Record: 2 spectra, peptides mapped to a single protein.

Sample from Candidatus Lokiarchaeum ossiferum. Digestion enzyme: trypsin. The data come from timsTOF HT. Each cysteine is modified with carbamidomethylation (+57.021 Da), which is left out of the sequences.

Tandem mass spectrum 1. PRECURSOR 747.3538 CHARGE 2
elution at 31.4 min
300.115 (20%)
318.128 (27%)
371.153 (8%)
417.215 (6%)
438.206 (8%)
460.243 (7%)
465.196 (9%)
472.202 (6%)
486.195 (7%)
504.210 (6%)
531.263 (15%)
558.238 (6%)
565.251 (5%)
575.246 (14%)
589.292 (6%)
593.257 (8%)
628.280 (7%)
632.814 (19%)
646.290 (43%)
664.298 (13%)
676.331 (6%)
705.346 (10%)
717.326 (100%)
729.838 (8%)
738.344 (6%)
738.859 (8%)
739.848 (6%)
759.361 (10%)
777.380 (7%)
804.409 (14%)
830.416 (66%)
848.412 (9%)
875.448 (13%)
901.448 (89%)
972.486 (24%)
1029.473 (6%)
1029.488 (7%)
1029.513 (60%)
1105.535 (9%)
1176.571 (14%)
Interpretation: TSEFGAAIADNGQGR
Confidence: 99%
Fragment ions: 717.326 is y7, 901.448 is y9, 830.416 is y8, 1029.513 is y11, 646.290 is y6, 318.128 is b3, 972.486 is y10, 300.115 is b3-18, 531.263 is y5, 575.246 is b6-18, 1176.571 is y12, 664.298 is b7, 759.361 is b8-18, 848.412 is b9, 465.196 is b4, 593.257 is b6, 628.280 is y6-18, 777.380 is b8, 738.344 is p-18(2+), 504.210 is b5-18, 417.215 is y4
Probably co-isolated: GETTTEAVDAATAEK, charge 2, m/z 747.35; its peaks: 705.346 is y7, 804.409 is y8, 875.448 is y9, 1105.535 is y11

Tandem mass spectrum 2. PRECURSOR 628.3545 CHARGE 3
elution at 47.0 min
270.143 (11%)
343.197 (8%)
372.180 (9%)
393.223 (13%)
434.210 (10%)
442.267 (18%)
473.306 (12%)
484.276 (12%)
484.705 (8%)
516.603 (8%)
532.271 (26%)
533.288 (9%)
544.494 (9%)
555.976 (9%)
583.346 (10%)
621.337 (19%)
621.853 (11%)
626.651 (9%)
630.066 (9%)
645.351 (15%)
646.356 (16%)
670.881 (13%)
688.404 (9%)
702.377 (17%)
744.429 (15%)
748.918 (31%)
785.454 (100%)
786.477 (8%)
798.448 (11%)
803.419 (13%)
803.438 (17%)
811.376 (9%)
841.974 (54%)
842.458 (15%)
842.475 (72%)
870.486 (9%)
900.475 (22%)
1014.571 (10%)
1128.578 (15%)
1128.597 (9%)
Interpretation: TVSVGVVLDIDPGSAPTKK
Confidence: 99%
Fragment ions: 785.454 is y8, 842.475 is y17(2+) M+1, 841.974 is y17(2+), 748.918 is y15(2+), 900.475 is y9, 621.337 is y12(2+), 670.881 is y13(2+), 393.223 is y8(2+), 473.306 is y4, 270.143 is b3-18, 798.448 is y16(2+), 1128.597 is y11, 870.486 is b9, 688.404 is y7, 343.197 is internal VSVG

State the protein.
Elongation factor 1-alpha (tuf, A0ABY6HQ50).

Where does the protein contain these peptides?
TSEFGAAIADNGQGR (120-134), TVSVGVVLDIDPGSAPTKK (423-441).

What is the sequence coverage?
covered=34; length=443 residues; coverage=8%